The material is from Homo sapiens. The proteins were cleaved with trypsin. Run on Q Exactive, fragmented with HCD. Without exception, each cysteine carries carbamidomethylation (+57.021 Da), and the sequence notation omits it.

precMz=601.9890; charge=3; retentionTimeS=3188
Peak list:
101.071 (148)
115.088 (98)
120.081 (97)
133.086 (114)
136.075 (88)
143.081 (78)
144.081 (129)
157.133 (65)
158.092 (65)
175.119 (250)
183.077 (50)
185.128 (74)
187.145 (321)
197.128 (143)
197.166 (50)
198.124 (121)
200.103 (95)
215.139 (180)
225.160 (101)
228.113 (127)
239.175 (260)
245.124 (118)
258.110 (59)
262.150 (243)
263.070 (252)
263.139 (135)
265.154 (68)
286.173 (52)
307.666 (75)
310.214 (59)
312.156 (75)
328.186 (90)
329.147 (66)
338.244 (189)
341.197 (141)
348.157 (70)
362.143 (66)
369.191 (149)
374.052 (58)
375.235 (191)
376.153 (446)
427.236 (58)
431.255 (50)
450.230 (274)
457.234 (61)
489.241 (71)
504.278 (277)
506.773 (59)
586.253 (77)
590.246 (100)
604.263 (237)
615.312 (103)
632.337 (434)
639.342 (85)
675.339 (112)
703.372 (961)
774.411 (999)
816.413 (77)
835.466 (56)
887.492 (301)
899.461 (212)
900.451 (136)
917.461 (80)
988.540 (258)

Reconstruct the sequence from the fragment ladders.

The uncharged mass of the precursor at m/z 601.9890 (3+) is 1802.945 Da.

y series, reading in from the C-terminus, initial value water plus a proton (19.018):
y1 175.119: +156.101 = R
y2 262.150: +87.031 = S
y3 375.235: +113.085 = L/I
y4 504.278: +129.043 = E
y5 632.337: +128.059 = Q
y6 703.372: +71.035 = A
y7 774.411: +71.039 = A
y8 887.492: +113.081 = L/I
y9 988.540: +101.048 = T
End of the y ladder to MH+: 815.41 = a gap, left open

The b series is read from the N-terminus and starts from a proton (1.007):
b2 263.070: +262.063 = a gap that may be D + M(+15.99), or M + M (this step gives no order)
b3 376.153: +113.083 = L/I
b4 489.241: +113.088 = L/I
b5 604.263: +115.022 = D
b7 816.413: +212.150 = a gap that may be L/I + V (this step gives no order)
b8 917.461: +101.048 = T

These singly charged ions give only part of the sequence: [262.063]LLD[212.150]TLAAQELSR. Any L could be I.

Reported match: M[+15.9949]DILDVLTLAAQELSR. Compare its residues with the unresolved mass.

262.063: M[+15.9949]D, 262.062 by calculation
212.150: VL, 212.152 by calculation
Total: 1802.945 Da calculated, 1802.945 Da from the precursor.

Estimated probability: 0.99
Annotated peaks: 101.071 Imm-Q; 115.088 internal AA-CO; 143.081 internal AA; 157.133 internal LA-CO; 158.092 y1-NH3; 175.119 y1; 185.128 internal LA; 187.145 internal LT-CO; 197.128 internal LT-H2O; 200.103 internal AQ; 215.139 internal LT; 245.124 y2-NH3; 258.110 internal QE; 262.150 y2; 263.070 b2; 307.666 y5-H2O^2+; 312.156 b3-CH4SO; 328.186 internal LDV; 329.147 internal AQE; 348.157 a3; 375.235 y3; 376.153 b3; 489.241 b4; 504.278 y4; 586.253 b5-H2O; 604.263 b5; 615.312 y5-NH3; 632.337 y5; 703.372 y6; 774.411 y7; 816.413 b7; 887.492 y8; 899.461 b8-H2O; 917.461 b8; 988.540 y9